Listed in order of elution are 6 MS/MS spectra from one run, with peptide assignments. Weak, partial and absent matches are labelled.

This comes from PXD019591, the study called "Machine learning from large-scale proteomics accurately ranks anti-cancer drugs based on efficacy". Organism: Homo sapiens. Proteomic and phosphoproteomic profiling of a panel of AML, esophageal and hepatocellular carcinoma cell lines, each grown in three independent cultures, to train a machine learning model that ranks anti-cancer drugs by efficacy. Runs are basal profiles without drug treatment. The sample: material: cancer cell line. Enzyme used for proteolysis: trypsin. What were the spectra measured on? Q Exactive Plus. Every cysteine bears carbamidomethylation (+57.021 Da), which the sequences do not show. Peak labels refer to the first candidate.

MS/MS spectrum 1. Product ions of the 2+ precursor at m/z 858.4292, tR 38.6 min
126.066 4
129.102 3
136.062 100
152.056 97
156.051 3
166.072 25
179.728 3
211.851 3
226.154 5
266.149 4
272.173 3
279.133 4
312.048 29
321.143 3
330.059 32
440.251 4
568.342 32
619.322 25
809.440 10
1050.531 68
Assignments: 272.173 = y2 +PR; 619.322 = y5 +PSY; 226.154 = b2 +KP; 568.342 = b6; 1050.531 = y10-98; 809.440 = precursor-98(2+); 266.149 = int. PPA; 440.251 = int. PSVGV
Match: KPSVGVPPPAS(ph)PSYPR
Estimated probability: 90%
Chemical formula: C75H119N20O24P
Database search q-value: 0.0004
Source protein: NHS-like protein 3 (NHSL3, Q9P206)
Stretches of unproven order: K1-P2, S3-V6, P7-S11, P12-Y14, P15-R16

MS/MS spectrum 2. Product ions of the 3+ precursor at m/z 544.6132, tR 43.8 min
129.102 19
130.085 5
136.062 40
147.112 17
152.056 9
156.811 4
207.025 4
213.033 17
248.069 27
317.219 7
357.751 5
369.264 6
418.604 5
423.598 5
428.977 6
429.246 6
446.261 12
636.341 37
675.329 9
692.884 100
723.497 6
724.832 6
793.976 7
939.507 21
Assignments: 147.112 = y1 +K; 317.219 = y3 +GL; 446.261 = y4 +E; 675.329 = y6 +ND; 636.341 = y11(2+); 692.884 = y12(2+) +L; 248.069 = b2 +SC; 129.102 = y1-18; 130.085 = y1-17
Match: SCLVRPLMNDEGLK
Estimated probability: 90%
Chemical formula: C68H118N20O22S2
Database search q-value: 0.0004
Source protein: Aldehyde dehydrogenase, dimeric NADP-preferring (ALDH3A1, P30838)
Stretches of unproven order: S1-C2, V4-M8, N9-D10, G12-L13

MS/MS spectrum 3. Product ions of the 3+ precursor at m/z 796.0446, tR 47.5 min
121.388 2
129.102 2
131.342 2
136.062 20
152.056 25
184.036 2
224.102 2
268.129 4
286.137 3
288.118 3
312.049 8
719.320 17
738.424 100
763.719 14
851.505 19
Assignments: 738.424 = y8; 851.505 = y9 +L; 286.137 = b3 +SPT; 268.129 = b3-18; 719.320 = b14-98(2+)
Match: SPTM(ox)EQAVQTAS(ph)AHLPAPAAVGR
Estimated probability: 25%
Alternative assignments: S(ph)PTM(ox)EQAVQTASAHLPAPAAVGR [15%]; SPTM(ox)EQAVQT(ph)ASAHLPAPAAVGR [15%]
Too few site-determining ions to place the modification firmly.

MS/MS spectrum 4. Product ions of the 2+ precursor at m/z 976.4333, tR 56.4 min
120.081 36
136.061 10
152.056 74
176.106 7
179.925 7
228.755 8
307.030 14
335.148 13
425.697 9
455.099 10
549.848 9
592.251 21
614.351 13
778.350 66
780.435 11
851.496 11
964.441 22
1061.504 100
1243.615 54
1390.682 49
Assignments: 335.148 = y2 +CR; 592.251 = y4 +QE; 778.350 = y6 +SV; 964.441 = y8 +SV; 1061.504 = y9 +P; 1243.615 = y11-98; 1390.682 = b14-98; 120.081 = imm. F
Match: FTSGAFLS(ph)PSVSVQECR
Estimated probability: 90%
Chemical formula: C81H127N22O30PS
Source protein: Nuclear pore complex protein Nup98-Nup96 (NUP98, P52948)
Stretches of unproven order: F1-S8, S10-V11, S12-V13, Q14-E15, C16-R17

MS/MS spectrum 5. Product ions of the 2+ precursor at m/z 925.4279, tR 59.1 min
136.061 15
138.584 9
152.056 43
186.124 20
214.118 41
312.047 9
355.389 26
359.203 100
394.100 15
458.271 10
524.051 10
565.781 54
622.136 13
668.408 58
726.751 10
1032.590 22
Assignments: 359.203 = y3 +PSR; 458.271 = y4 +V; 668.408 = y6 +PL; 565.781 = y10(2+); 214.118 = b2 +NV; 1032.590 = y10-98; 186.124 = a2; 394.100 = int. PDT(ph)
Match: NVIPDT(ph)PPST(ph)PLVPSR
Estimated probability: 65%
Alternative assignments: NVIPDT(ph)PPS(ph)TPLVPSR [25%]
Too few site-determining ions to place the modification firmly.
Source protein: A-kinase anchor protein 11 (AKAP11, Q9UKA4)

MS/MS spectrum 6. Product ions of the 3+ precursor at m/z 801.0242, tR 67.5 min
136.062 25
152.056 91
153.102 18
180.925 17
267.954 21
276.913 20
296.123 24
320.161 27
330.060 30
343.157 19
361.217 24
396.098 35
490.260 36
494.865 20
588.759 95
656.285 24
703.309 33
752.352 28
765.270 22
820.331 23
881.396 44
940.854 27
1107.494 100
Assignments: 361.217 = y3 +VSR; 490.260 = y4 +E; 752.352 = y6 +FD; 881.396 = y7 +E; 1107.494 = y9 +PE; 588.759 = y10-98(2+); 656.285 = b6-17; 343.157 = int. DNL; 396.098 = int. PMS(ph)
Match: LQTTDNLLPMS(ph)PEEFDEVSR
Estimated probability: 90%
Chemical formula: C99H158N25O40PS
Source protein: Signal transducer and activator of transcription 1-alpha/beta (STAT1, P42224)
Stretches of unproven order: L1-S11, P12-E13, F15-D16, V18-R20